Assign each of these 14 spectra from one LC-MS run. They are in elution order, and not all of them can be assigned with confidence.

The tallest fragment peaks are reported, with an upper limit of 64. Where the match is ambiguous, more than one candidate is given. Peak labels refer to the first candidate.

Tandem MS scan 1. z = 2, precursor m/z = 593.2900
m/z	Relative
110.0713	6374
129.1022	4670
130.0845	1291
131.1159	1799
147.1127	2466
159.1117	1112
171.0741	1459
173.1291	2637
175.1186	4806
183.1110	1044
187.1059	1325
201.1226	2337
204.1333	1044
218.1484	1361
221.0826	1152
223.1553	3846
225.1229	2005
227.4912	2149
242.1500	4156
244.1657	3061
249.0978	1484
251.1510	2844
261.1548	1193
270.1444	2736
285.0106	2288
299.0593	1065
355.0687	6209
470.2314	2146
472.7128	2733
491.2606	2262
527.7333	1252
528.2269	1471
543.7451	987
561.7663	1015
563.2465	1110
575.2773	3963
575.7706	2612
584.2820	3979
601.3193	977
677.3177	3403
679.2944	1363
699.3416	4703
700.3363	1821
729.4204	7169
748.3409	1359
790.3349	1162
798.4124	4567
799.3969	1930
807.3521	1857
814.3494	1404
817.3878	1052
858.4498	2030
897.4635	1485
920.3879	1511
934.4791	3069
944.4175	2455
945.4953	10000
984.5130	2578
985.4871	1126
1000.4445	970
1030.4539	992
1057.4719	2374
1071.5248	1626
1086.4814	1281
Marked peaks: 175.12 -> y1 | 814.35 -> y7 | 1000.44 -> y9 | 1057.47 -> y10 | 584.28 -> precursor-H2O(2+)
Proposed peptide: KGSVSC(cam)GTSFR, 80%

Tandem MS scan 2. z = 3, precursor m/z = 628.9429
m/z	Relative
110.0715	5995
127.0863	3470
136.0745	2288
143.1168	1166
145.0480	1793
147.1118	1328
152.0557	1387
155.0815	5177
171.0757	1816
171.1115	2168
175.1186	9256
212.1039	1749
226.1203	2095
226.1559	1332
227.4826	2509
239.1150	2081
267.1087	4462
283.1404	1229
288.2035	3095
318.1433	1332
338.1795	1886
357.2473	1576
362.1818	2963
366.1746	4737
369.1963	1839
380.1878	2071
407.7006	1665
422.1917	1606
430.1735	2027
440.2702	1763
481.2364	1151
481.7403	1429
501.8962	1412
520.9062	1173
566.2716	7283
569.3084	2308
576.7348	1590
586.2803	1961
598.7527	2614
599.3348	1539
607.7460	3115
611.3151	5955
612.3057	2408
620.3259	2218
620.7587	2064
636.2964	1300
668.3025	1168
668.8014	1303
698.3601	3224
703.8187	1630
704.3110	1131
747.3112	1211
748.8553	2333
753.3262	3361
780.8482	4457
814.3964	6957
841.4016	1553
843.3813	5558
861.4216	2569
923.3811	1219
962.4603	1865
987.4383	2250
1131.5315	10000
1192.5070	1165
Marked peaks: 175.12 -> y1 | 440.27 -> y3 | 569.31 -> y4 | 698.36 -> y5 | 861.42 -> y6 | 962.46 -> y7 | 481.74 -> y7(2+) | 1192.51 -> y9 | 753.33 -> y12(2+) | 267.11 -> b2 | 380.19 -> b3 | 923.38 -> b8 | 362.18 -> b3-H2O | 239.12 -> a2 | 110.07 -> H immonium | 136.07 -> Y immonium
Proposed peptide: HELPTDDDTYEEHKR, 90%

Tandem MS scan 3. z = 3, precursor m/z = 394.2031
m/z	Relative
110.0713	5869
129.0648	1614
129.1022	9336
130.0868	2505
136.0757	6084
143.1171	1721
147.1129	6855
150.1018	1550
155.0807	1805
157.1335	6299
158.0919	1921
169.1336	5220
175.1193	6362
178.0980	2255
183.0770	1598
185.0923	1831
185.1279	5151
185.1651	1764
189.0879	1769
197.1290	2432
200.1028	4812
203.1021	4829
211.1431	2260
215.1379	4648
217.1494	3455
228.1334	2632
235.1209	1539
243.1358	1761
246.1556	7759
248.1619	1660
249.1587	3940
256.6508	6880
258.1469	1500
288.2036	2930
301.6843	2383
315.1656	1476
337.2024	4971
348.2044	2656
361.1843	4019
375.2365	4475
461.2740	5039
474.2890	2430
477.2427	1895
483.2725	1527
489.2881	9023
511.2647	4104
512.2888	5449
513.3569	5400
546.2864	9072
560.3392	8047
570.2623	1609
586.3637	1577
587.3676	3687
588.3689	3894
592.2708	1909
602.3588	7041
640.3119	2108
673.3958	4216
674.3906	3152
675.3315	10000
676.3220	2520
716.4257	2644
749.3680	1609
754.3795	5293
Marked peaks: 175.12 -> y1 | 570.26 -> y4 | 754.38 -> y6 | 158.09 -> y1-NH3 | 203.10 -> a2 | 110.07 -> H immonium
Proposed peptide: TEPVALEHER, 90%

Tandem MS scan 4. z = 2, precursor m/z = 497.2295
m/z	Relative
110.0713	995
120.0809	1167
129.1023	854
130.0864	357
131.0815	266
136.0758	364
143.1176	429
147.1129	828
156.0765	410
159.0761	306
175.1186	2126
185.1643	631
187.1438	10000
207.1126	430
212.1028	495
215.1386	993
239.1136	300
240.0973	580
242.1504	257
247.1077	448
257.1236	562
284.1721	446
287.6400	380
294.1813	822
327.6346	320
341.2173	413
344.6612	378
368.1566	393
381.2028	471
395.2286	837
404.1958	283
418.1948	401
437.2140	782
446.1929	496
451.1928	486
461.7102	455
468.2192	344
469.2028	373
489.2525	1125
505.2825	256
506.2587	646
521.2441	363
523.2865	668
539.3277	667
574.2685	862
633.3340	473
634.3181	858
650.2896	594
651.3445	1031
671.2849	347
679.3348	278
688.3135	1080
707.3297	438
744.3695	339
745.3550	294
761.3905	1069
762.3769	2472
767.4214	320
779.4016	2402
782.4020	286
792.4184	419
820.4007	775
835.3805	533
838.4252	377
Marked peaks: 175.12 -> y1 | 437.21 -> y3 | 574.27 -> y4 | 287.64 -> y4(2+) | 688.31 -> y5 | 344.66 -> y5(2+) | 835.38 -> y6 | 418.19 -> y6(2+) | 461.71 -> y7(2+) | 159.08 -> b2 | 671.28 -> y5-NH3 | 131.08 -> a2 | 110.07 -> H immonium | 120.08 -> F immonium
Proposed peptide: ASFNHFDR, 99%

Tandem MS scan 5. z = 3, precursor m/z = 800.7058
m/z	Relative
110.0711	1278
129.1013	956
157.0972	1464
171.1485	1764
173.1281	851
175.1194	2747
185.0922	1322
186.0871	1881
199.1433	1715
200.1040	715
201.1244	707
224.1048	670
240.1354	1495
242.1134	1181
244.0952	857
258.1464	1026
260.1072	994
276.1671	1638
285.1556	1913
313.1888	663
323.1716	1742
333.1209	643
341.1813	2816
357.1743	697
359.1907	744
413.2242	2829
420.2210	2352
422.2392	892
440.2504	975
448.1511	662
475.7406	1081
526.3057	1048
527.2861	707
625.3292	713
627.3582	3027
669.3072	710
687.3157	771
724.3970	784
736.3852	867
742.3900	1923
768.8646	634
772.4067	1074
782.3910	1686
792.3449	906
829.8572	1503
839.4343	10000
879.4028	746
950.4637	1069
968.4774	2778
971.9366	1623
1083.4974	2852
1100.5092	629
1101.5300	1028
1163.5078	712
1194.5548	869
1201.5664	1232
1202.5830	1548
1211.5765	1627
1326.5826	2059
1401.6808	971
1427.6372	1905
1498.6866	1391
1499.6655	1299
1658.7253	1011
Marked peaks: 175.12 -> y1 | 276.17 -> y2 | 413.22 -> y3 | 526.31 -> y4 | 627.36 -> y5 | 742.39 -> y6 | 839.43 -> y7 | 420.22 -> y7(2+) | 968.48 -> y8 | 1083.50 -> y9 | 1211.58 -> y10 | 1326.58 -> y11 | 1427.64 -> y12 | 1498.69 -> y13 | 829.86 -> y14(2+) | 879.40 -> y15(2+) | 971.94 -> y17(2+) | 157.10 -> b2 | 258.15 -> b3 | 359.19 -> b4 | 1658.73 -> b16 | 950.46 -> y8-H2O | 475.74 -> y8-H2O(2+) | 1194.55 -> y10-NH3 | 240.14 -> b3-H2O | 341.18 -> b4-H2O | 440.25 -> b5-H2O | 625.33 -> b7-H2O | 724.40 -> b8-H2O | 129.10 -> a2 | 173.13 -> int(TV-CO) | 186.09 -> int(GQ) | 201.12 -> int(TV) | 244.10 -> int(DQ) | 260.11 -> int(VC(cam)) | 285.16 -> int(VGQ) | 333.12 -> int(C(cam)AT) | 448.15 -> int(C(cam)ATD) | 110.07 -> H immonium
Proposed peptide: VGTTVGQVC(cam)ATDQDEPDTLHTR, 99%

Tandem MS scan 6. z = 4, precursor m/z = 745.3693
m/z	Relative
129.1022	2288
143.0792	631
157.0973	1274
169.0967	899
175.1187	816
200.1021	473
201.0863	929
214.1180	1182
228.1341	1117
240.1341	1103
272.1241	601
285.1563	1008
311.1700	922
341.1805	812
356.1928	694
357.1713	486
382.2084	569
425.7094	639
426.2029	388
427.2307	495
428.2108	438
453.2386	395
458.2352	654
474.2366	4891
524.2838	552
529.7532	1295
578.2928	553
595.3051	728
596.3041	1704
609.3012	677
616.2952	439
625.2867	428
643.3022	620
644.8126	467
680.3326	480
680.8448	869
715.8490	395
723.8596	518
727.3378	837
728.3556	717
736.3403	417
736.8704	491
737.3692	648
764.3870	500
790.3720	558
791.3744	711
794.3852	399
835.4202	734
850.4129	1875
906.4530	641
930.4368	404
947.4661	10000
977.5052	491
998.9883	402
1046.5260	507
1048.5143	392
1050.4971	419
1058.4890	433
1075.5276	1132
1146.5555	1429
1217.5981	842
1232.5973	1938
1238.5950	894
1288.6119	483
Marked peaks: 175.12 -> y1 | 458.24 -> y4 | 595.31 -> y5 | 850.41 -> y8 | 425.71 -> y8(2+) | 947.47 -> y9 | 474.24 -> y9(2+) | 1075.53 -> y10 | 1146.56 -> y11 | 1217.60 -> y12 | 609.30 -> y12(2+) | 644.81 -> y13(2+) | 680.33 -> y14(2+) | 715.85 -> y15(2+) | 906.45 -> y20(2+) | 1232.60 -> y26(2+) | 157.10 -> b2 | 228.13 -> b3 | 357.17 -> b4 | 428.21 -> b5 | 643.30 -> b7 | 1238.60 -> b13 | 736.34 -> y7-NH3 | 930.44 -> y9-NH3 | 1058.49 -> y10-NH3 | 529.75 -> y10-NH3(2+) | 625.29 -> b7-H2O | 129.10 -> a2 | 143.08 -> int(AA) | 169.10 -> int(AP) | 200.10 -> int(AQ) | 201.09 -> int(AE) | 214.12 -> int(AAA) | 240.13 -> int(APA) | 272.12 -> int(AEA) | 285.16 -> int(AAAA) | 311.17 -> int(APAA) | 341.18 -> int(PDK) | 382.21 -> int(PAAAA) | 596.30 -> int(PDKPSA)
Proposed peptide: GVAEASQPDKPSAPAAAAAAAAQPPASHGPER, 99%

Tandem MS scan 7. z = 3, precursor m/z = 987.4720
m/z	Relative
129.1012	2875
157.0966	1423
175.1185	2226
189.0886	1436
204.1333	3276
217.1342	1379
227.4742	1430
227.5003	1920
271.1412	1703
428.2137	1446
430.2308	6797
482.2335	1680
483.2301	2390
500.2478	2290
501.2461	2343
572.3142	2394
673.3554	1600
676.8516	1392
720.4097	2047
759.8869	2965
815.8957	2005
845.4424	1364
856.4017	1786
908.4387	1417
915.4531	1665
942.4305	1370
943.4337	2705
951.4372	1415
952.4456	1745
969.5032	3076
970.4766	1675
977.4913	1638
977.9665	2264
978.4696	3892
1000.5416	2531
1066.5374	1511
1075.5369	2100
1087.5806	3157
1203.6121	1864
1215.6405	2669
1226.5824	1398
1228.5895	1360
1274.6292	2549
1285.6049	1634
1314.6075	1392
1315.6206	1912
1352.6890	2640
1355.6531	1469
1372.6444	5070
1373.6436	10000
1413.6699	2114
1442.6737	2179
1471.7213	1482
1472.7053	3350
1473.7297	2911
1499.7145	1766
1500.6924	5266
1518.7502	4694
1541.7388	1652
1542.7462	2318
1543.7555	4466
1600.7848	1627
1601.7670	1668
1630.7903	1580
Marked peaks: 572.31 -> y5 | 845.44 -> y8 | 1075.54 -> y10 | 1274.63 -> y12 | 1518.75 -> y14 | 759.89 -> y14(2+) | 915.45 -> y25(3+) | 856.40 -> b8 | 943.43 -> b9 | 1314.61 -> b12 | 1442.67 -> b13 | 129.10 -> y1-H2O | 1315.62 -> y24-NH3(2+) | 189.09 -> a2
Proposed peptide: SEPVKEEGSELEQPFAQETSSVGPDRK, 90%

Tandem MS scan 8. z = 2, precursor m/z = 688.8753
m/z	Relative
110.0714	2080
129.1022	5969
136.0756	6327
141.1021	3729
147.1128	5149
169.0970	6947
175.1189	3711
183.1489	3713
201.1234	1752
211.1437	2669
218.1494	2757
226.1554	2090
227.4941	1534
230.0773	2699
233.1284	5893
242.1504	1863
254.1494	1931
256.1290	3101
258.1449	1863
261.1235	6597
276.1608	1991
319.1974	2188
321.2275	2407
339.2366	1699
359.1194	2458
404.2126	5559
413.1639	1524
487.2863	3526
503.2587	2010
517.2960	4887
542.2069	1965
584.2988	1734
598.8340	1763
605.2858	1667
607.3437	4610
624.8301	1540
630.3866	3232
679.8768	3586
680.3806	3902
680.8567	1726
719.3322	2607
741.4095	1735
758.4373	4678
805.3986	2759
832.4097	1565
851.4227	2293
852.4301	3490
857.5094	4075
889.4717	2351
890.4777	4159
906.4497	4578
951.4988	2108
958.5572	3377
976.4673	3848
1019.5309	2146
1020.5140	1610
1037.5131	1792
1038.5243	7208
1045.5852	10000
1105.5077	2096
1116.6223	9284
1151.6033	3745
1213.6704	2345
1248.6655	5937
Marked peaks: 147.11 -> y1 | 276.16 -> y2 | 404.21 -> y4 | 517.30 -> y5 | 630.39 -> y6 | 758.44 -> y7 | 857.51 -> y8 | 958.56 -> y9 | 1045.59 -> y10 | 1116.62 -> y11 | 1213.67 -> y12 | 607.34 -> y12(2+) | 261.12 -> b2 | 129.10 -> y1-H2O | 258.14 -> y2-H2O | 741.41 -> y7-NH3 | 598.83 -> y12-NH3(2+) | 233.13 -> a2 | 679.88 -> precursor-H2O(2+) | 141.10 -> int(PA-CO) | 169.10 -> int(PA) | 201.12 -> int(TV) | 242.15 -> int(QI) | 256.13 -> int(PAS) | 136.08 -> Y immonium | 680.38 -> precursor-H2O(2+)+i
Proposed peptide: YPASTVQILGAEK, 99%

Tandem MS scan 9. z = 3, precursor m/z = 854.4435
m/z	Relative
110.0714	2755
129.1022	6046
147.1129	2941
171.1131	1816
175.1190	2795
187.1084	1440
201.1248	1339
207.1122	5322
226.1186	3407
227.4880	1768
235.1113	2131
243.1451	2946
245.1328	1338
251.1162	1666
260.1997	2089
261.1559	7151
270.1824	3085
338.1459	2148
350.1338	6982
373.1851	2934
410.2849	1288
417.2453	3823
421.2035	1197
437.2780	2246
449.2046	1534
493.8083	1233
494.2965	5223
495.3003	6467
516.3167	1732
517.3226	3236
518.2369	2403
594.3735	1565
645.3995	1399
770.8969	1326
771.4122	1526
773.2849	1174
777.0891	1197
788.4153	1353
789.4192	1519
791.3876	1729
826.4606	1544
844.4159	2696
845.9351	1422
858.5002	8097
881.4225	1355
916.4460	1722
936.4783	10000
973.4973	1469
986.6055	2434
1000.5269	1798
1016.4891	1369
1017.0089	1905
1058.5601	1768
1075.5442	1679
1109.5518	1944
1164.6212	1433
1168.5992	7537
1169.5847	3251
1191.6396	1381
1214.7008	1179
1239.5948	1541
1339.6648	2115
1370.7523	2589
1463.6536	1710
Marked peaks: 147.11 -> y1 | 260.20 -> y2 | 645.40 -> y7 | 858.50 -> y10 | 986.61 -> y11 | 493.81 -> y11(2+) | 1214.70 -> y13 | 235.11 -> b2 | 350.13 -> b3 | 449.20 -> b4 | 129.10 -> y1-H2O | 207.11 -> a2 | 243.15 -> int(KGG)
Proposed peptide: SFDVNKPGC(cam)EVNDLKGGVAGGSILK, 90%

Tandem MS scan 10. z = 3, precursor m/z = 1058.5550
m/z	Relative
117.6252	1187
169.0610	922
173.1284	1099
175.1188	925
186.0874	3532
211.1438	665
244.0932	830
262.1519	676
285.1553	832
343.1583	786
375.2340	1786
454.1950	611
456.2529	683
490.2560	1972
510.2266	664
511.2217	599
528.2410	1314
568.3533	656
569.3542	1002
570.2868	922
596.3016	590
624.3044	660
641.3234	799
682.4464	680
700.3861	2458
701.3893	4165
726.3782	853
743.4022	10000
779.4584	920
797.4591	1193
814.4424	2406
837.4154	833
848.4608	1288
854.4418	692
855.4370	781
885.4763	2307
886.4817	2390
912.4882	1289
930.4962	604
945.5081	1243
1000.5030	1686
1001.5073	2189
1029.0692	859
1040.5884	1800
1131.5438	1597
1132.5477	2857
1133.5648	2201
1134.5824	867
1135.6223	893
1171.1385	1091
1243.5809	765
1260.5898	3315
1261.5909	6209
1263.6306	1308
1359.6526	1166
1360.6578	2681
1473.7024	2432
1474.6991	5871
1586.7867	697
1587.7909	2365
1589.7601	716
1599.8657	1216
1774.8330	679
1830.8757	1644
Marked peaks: 175.12 -> y1 | 779.46 -> y7 | 1599.87 -> y15 | 1029.07 -> y19(2+) | 1135.62 -> y21(2+) | 1171.14 -> y22(2+) | 743.40 -> y14-NH3(2+) | 173.13 -> a2
Proposed peptide: SIFGEDALANVSIEKPIQQGPEAPVTGHIR, 60%
Further peaks fit a co-eluting peptide: GQVGGEINVEMDAAPGVDLSR (2+, m/z 1057.51): 186.09 -> b2 | 262.15 -> y2 | 285.16 -> b3 | 375.23 -> y3 | 528.24 -> b6 | 641.32 -> b7 | 814.44 -> y8 | 854.44 -> b9 | 1131.54 -> y11 | 1260.59 -> y12 | 1473.70 -> y14 | 1586.79 -> y15

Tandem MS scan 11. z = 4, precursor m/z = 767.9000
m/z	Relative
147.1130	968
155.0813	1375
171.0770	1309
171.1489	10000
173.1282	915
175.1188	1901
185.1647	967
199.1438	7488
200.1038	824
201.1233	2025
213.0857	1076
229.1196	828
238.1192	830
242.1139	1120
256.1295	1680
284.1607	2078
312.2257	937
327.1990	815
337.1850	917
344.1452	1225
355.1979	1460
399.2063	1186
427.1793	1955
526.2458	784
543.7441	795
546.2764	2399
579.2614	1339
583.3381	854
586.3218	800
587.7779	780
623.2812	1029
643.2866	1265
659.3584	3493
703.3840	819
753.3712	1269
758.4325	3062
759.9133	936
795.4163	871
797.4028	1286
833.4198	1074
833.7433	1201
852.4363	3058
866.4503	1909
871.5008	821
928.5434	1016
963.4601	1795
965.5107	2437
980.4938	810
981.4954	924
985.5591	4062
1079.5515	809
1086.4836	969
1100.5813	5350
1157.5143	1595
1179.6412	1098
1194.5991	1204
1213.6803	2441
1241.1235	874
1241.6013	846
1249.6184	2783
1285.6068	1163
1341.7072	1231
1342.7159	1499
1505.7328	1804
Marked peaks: 175.12 -> y1 | 399.21 -> y3 | 546.28 -> y4 | 659.36 -> y5 | 758.43 -> y6 | 871.50 -> y7 | 928.54 -> y8 | 985.56 -> y9 | 1100.58 -> y10 | 1213.68 -> y11 | 1341.71 -> y12 | 1249.62 -> y23(2+) | 833.42 -> y23(3+) | 199.14 -> b2 | 312.23 -> b3 | 965.51 -> b28(3+) | 1241.12 -> y23-NH3(2+) | 171.15 -> a2 | 155.08 -> int(PG) | 173.13 -> int(LS-CO) | 200.10 -> int(QA) | 201.12 -> int(LS) | 229.12 -> int(LD) | 238.12 -> int(PGT-H2O) | 256.13 -> int(PGT) | 327.20 -> int(GGLV) | 623.28 -> int(PGTETH) | 1342.72 -> y12+i
Proposed peptide: VVLSTAPGTETHSFTQAQLDGGLVLFSHR, 99%

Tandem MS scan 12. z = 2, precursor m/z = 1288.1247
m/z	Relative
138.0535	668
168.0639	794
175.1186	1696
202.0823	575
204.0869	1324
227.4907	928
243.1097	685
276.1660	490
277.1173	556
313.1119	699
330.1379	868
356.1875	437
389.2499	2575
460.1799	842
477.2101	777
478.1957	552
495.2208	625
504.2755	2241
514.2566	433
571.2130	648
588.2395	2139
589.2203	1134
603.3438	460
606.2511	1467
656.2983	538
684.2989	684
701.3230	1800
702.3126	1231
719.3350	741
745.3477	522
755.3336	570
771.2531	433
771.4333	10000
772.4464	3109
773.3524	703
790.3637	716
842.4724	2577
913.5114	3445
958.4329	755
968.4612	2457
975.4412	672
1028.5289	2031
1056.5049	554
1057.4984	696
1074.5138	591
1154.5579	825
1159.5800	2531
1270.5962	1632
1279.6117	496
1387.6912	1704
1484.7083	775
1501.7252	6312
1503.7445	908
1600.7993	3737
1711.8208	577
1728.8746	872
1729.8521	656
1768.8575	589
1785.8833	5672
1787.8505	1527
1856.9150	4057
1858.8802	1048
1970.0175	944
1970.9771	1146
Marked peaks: 175.12 -> y1 | 276.17 -> y2 | 389.25 -> y3 | 504.28 -> y4 | 603.34 -> y5 | 771.43 -> y7 | 842.47 -> y8 | 913.51 -> y9 | 1028.53 -> y10 | 1159.58 -> y11 | 1387.69 -> y13 | 1501.73 -> y14 | 1600.80 -> y15 | 1728.87 -> y16 | 1785.88 -> y17 | 1856.92 -> y18 | 1970.02 -> y19 | 277.12 -> b2 | 478.20 -> b4 | 606.25 -> b5 | 719.34 -> b6 | 790.36 -> b7 | 975.44 -> b9 | 1074.51 -> b10 | 1484.71 -> y14-NH3 | 1711.82 -> y16-NH3 | 1768.86 -> y17-NH3 | 460.18 -> b4-H2O | 588.24 -> b5-H2O | 589.22 -> b5-NH3 | 701.32 -> b6-H2O | 702.31 -> b6-NH3 | 773.35 -> b7-NH3 | 958.43 -> b9-NH3 | 1056.50 -> b10-H2O | 1057.50 -> b10-NH3 | 1270.60 -> b12-NH3 | 1279.61 -> precursor-NH3(2+) | 202.08 -> int(SN) | 243.11 -> int(NQ) | 330.14 -> int(SNQ) | 477.21 -> int(FSNQ)
Proposed peptide: EFSNQLAGQVNVEMDAAPAVDLTR, 99%

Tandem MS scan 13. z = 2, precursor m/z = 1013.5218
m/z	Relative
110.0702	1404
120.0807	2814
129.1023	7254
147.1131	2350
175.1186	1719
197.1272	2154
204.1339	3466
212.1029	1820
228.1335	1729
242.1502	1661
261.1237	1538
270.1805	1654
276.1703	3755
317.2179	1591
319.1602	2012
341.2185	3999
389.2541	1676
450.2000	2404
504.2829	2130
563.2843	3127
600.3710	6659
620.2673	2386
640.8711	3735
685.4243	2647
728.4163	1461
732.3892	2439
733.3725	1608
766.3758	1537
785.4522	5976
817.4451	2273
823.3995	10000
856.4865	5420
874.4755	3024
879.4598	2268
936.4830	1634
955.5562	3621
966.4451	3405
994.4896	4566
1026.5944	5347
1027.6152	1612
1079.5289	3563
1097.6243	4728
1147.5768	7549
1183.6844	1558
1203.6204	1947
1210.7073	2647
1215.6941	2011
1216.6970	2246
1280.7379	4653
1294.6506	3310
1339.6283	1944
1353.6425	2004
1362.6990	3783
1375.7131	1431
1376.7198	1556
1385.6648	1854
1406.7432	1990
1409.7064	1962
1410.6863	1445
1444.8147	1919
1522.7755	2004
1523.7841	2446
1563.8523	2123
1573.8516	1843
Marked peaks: 147.11 -> y1 | 204.13 -> y2 | 319.16 -> y3 | 450.20 -> y4 | 563.28 -> y5 | 823.40 -> y7 | 936.48 -> y8 | 1147.58 -> y10 | 1294.65 -> y11 | 276.17 -> b2 | 389.25 -> b3 | 504.28 -> b4 | 732.39 -> b6 | 879.46 -> b7 | 129.10 -> y1-H2O | 120.08 -> F immonium
Proposed peptide: FKLDLDFPNLPYLMDGK, 99%
Further peaks fit a co-eluting peptide: HLEGLSEEAIMELNLPTGIPMVYELDK (3+, m/z 1014.51): 766.38 -> b7 | 966.45 -> b9 | 994.49 -> y8 | 1079.53 -> b10 | 1362.70 -> y12

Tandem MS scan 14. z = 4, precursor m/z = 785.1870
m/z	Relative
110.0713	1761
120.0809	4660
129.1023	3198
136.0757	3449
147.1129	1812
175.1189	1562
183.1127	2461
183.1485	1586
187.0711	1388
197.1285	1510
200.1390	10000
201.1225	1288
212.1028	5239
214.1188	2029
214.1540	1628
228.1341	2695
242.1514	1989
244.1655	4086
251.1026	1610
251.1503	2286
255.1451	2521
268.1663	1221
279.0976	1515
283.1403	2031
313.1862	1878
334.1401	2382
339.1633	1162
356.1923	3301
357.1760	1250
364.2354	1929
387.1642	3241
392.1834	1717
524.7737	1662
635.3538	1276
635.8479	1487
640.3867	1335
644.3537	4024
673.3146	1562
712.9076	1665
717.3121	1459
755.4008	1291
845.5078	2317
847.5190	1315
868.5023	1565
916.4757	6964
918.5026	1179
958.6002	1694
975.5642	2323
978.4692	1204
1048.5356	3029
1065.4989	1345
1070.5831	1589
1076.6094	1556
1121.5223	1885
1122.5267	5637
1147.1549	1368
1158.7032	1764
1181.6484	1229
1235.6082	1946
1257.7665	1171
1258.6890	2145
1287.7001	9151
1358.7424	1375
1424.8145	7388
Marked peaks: 147.11 -> y1 | 244.17 -> y2 | 916.48 -> y8 | 1424.81 -> y13 | 712.91 -> y13(2+) | 228.13 -> b2 | 356.19 -> b3 | 129.10 -> y1-H2O | 339.16 -> b3-NH3 | 200.14 -> a2 | 268.17 -> int(PVA) | 357.18 -> int(QLD) | 364.24 -> int(IIH) | 392.18 -> int(LDY) | 673.31 -> int(PGEELF) | 110.07 -> H immonium | 120.08 -> F immonium | 136.08 -> Y immonium
Proposed peptide: NLQLDYVDLYIIHIPVALKPGEELFPK, 60%

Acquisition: Sample origin: Bos taurus. Experimental condition: strain: Holstein; material: rumen epithelium. Peptides were generated by digestion with trypsin. MS/MS on Q Exactive HF, fragmentation by HCD.